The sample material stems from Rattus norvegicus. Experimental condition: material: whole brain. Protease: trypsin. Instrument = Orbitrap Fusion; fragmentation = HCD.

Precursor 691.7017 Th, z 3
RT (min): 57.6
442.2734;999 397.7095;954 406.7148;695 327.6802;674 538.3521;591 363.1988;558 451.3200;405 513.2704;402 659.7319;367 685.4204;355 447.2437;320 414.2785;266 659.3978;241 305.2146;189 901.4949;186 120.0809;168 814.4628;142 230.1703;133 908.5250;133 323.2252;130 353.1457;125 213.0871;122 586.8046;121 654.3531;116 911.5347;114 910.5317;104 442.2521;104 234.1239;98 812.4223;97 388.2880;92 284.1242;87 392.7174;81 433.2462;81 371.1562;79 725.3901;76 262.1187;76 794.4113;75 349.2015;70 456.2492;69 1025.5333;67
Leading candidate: (tmtpro)-HPDASVNFSEFSK(tmtpro)
Reliability: 0.99
PTMs: a TMTpro tag on the N-terminus and a TMTpro tag on K13 | Theoretical neutral mass: 2072.0824 Da | Mass error: +0.4 ppm | Share of listed intensity explained: 82% | Cleavages seen: 11 of 12 | Neutral mass: 2072.083 Da | Order not shown by the fragments: P2-D3
Labelled peaks:
* 120.08 = immonium F
* 213.09 = int PD
* 234.12 = int NF-CO
* 262.12 = int NF
* 284.12 = int PDA
* 305.21 = whole tag
* 327.68 = b3++
* 363.20 = b4++
* 371.16 = int PDAS
* 397.71 = b5-H2O++
* 406.71 = b5++
* 414.28 = a1
* 442.27 = b1
* 447.24 = b6-H2O++
* 451.32 = y1
* 456.25 = b6++
* 513.27 = b7++
* 538.35 = y2
* 586.80 = b8++
* 654.35 = b3
* 685.42 = y3
* 725.39 = b4
* 794.41 = b5-H2O
* 812.42 = b5
* 814.46 = y4
* 901.49 = y5
* 1025.53 = b7